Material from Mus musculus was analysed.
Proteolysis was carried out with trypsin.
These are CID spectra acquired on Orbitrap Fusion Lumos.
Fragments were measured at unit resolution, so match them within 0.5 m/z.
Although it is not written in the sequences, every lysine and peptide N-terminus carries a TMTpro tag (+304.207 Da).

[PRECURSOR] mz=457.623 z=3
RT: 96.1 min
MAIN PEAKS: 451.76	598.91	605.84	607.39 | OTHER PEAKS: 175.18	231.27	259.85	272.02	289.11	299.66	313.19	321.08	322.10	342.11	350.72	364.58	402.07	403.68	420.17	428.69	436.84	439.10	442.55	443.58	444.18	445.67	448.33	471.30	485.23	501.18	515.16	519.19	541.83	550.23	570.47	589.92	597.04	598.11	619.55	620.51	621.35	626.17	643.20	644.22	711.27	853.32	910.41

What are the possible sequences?
RGPIQILNR
Posterior probability: 0.99

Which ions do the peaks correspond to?
b1(2+): 231.27
y2-NH3: 272.02
y5(2+): 322.10
y3: 402.07
b5(2+): 428.69
precursor-H2O(3+): 451.76
b6(2+): 485.23
b2-NH3: 501.18
y4: 515.16
b7(2+): 541.83
b8(2+): 598.91
y5: 643.20
y5 iso1: 644.22

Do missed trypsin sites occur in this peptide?
1, C-terminal to R1.

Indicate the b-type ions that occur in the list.
b1, b5, b6, b7 and b8.

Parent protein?
DNA-directed RNA polymerase II subunit RPB2 (Polr2b, Q8CFI7), residues 1064 to 1072.

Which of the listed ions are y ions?
y3, y4 and y5.